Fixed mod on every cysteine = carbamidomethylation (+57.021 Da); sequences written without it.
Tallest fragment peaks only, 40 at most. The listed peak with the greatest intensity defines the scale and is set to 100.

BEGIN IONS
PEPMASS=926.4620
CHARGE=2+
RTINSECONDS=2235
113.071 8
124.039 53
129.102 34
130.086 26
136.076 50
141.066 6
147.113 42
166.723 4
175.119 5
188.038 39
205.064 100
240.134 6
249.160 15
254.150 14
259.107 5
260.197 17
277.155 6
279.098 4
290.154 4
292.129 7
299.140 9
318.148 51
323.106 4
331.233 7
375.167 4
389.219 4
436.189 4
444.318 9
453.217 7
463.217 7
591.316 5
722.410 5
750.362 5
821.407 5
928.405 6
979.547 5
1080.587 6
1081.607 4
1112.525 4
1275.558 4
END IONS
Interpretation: GM[+15.9949]LYYQTEKYDLAIK
ID confidence: very strong, 99%
Mods: oxidation on M2
Chemical formula: C85H130N18O26S
Monoisotopic mass: 1850.9124 Da
Error: -1.6 ppm
Share of listed intensity explained: 69%
Protein match: Neutrophil cytosol factor 2 (NCF2, P19878)
Species: Homo sapiens
Annotated peaks:
  129.102 y1-H2O
  130.086 y1-NH3
  136.076 Y immonium
  141.066 b2-CH4SO
  147.113 y1
  205.064 b2
  249.160 int(LY-CO)
  254.150 b3-CH4SO
  260.197 y2
  277.155 int(LY)
  279.098 int(YD)
  290.154 a3
  292.129 int(YQ)
  318.148 b3
  331.233 y3
  444.318 y4
  463.217 int(YDLA)
  722.410 y6
  979.547 y8
  1080.587 y9

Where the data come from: Organism: Homo sapiens. Enzymatic digestion was performed using trypsin. The spectra were recorded with HCD fragmentation.